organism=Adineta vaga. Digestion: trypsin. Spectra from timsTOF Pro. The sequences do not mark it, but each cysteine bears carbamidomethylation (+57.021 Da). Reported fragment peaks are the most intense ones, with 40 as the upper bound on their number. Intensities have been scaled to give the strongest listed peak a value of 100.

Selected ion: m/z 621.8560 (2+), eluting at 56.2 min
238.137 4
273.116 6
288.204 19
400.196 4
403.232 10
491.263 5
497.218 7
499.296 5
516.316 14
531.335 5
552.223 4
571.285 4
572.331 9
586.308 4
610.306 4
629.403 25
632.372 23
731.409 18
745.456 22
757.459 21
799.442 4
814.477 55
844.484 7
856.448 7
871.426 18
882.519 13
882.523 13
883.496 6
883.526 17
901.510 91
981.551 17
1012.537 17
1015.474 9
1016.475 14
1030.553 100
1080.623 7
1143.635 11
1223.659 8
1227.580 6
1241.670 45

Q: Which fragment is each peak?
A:
m/z 1030.553: y9
m/z 901.510: y8
m/z 814.477: y7
m/z 629.403: y5
m/z 757.459: y6
m/z 288.204: y2
m/z 1012.537: y9-H2O
m/z 516.316: y4
m/z 1143.635: y10
m/z 403.232: y3
m/z 572.331: y10++
m/z 883.496: y8-H2O
m/z 499.296: y4-NH3

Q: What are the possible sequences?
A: VLESGQLLDIR
Posterior probability: 0.99
Other candidates: -

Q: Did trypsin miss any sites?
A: Count: 0.